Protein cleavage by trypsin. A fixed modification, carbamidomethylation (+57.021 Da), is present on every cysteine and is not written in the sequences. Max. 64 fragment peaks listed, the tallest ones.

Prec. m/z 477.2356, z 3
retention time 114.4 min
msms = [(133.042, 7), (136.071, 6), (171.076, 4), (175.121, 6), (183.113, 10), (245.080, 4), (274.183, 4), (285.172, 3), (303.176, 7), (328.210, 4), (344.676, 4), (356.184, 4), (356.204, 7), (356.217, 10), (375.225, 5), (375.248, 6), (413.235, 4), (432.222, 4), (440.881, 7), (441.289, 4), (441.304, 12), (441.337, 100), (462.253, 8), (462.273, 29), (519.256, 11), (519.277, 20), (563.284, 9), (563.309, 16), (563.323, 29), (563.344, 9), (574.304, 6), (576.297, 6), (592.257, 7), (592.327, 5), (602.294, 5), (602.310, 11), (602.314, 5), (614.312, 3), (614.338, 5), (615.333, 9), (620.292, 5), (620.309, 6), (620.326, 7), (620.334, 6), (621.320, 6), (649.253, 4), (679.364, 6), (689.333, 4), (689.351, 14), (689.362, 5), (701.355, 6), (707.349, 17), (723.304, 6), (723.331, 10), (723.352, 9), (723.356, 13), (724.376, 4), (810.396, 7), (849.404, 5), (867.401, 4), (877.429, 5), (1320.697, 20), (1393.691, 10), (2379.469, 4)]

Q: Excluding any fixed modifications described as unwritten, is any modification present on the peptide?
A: No, none.

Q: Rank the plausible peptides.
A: RQAYTSCTSTVR
How sure: 0.99

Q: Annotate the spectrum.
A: 175.121 is y1 +R; 274.183 is y2 +V; 375.225 is y3 +T; 462.273 is y4 +S; 563.309 is y5 +T; 723.352 is y6 +C; 810.396 is y7 +S; 285.172 is b2 +RQ; 356.204 is b3 +A; 519.277 is b4 +Y; 620.309 is b5 +T; 707.349 is b6 +S; 867.401 is b7 +C; 602.310 is b5-H2O; 689.333 is b6-H2O; 849.404 is b7-H2O; 328.210 is a3; 592.327 is a5; 679.364 is a6; 133.042 is imm(C(cam))